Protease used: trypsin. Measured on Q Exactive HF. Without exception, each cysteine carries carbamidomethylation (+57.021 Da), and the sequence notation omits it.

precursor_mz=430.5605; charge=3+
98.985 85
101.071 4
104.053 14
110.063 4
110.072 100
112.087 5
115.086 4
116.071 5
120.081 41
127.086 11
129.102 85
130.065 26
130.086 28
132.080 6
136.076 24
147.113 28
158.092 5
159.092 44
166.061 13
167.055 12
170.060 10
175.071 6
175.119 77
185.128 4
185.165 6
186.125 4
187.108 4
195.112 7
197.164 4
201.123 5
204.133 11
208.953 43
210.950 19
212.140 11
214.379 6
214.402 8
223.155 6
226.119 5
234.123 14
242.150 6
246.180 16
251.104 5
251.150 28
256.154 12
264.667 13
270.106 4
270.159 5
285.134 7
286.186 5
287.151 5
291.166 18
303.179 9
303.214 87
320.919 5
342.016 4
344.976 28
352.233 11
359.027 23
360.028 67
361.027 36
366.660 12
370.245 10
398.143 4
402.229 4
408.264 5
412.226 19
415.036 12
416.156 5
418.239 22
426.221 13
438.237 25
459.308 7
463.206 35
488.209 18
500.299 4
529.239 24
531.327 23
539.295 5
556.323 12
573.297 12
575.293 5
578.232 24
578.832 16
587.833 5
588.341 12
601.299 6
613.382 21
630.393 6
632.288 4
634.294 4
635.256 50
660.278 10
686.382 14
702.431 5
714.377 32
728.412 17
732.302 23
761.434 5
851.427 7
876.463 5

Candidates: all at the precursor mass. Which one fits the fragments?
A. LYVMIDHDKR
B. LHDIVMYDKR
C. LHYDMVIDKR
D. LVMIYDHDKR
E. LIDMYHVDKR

It's C: LHYDMVIDKR. How many b and y ions match? 3 for A, 4 for B, 10 for C, 3 for D and 3 for E.

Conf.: confident
What each peak is:
- immonium H, 110.072
- y2, 303.214
- y1, 175.119
- b2, 251.150
- immonium Y, 136.076
- b4, 529.239
- y4, 531.327
- y3, 418.239
- immonium M, 104.053
- b5, 660.278
- a2, 223.155
- y5, 630.393
- y6, 761.434
- y7, 876.463
- y2-NH3, 286.186
- y1-NH3, 158.092
- int(HYD), 416.156
- immonium R-NH3, 112.087
- a5, 632.288